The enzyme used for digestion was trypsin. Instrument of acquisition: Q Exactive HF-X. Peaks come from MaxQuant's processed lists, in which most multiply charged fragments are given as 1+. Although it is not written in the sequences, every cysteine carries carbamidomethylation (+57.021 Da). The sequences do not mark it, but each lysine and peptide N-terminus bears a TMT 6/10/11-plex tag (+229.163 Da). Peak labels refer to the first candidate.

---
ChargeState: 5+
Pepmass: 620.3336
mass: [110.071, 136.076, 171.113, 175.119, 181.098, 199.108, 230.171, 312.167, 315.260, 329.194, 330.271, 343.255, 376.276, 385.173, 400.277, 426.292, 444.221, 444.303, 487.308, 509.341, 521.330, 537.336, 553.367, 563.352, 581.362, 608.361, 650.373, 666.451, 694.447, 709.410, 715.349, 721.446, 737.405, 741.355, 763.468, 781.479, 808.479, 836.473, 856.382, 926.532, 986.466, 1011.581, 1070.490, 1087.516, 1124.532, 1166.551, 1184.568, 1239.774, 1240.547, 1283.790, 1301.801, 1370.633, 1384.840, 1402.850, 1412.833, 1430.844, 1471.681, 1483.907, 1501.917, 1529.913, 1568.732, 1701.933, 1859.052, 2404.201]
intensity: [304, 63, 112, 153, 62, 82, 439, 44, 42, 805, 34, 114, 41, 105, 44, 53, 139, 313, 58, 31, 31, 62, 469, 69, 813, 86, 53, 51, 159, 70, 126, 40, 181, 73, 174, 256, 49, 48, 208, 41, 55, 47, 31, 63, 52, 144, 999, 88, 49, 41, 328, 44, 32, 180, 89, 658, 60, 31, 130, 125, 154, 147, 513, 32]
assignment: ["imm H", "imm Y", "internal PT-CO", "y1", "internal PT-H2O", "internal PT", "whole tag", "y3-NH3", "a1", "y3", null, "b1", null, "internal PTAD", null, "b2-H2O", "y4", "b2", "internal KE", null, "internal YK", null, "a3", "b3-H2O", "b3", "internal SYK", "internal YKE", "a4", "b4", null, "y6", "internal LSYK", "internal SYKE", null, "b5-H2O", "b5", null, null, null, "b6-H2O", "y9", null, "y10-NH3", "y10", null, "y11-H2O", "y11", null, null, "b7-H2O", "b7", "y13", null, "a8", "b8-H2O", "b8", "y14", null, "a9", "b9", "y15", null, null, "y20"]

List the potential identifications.
LTHLSYKEVPTADPTGVDRDDGPR [near certain, 99%]

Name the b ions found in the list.
b1, b2, b3, b4, b5, b7, b8 and b9.